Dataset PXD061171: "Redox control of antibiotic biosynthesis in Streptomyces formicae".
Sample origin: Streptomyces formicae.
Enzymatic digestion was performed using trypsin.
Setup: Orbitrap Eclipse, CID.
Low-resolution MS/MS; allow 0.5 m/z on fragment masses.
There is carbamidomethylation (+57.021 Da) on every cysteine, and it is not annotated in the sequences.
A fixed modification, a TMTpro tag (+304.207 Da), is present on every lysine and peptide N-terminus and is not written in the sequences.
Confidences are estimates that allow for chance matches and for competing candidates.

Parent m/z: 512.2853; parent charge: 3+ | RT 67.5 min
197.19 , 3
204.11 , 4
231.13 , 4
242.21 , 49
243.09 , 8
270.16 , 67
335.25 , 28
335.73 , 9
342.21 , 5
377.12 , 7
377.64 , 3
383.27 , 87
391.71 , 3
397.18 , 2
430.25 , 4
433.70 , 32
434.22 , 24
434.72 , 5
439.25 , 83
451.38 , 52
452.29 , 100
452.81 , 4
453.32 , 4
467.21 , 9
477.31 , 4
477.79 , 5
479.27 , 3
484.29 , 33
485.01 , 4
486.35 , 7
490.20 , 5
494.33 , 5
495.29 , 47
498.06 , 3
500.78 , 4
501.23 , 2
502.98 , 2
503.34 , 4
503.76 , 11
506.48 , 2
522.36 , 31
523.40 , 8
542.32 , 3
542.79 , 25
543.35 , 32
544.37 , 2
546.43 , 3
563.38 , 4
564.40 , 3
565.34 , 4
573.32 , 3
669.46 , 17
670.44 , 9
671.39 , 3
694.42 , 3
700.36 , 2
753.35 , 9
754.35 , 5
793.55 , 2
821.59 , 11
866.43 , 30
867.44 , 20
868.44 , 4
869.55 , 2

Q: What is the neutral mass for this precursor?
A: 1533.834 Da, which is the difference m/z − 1.00728 multiplied by 3.

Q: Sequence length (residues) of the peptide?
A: It contains 8 residues.

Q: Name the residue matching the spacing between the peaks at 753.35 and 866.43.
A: Subtraction gives 113.08, which matches the residue mass of leucine or isoleucine (L/I) (113.08).

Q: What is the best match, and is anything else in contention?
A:
  DM[Oxidation]DAIFAK | firm, 98%

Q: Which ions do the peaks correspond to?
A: 451.38 is y1; 433.70 is b5++; 522.36 is y2; 866.43 is b5; 335.25 is y3++; 542.79 is b7++; 867.44 is b5 isotope; 669.46 is y3; 753.35 is b4; 670.44 is y3 isotope; 523.40 is y2 isotope; 754.35 is b4 isotope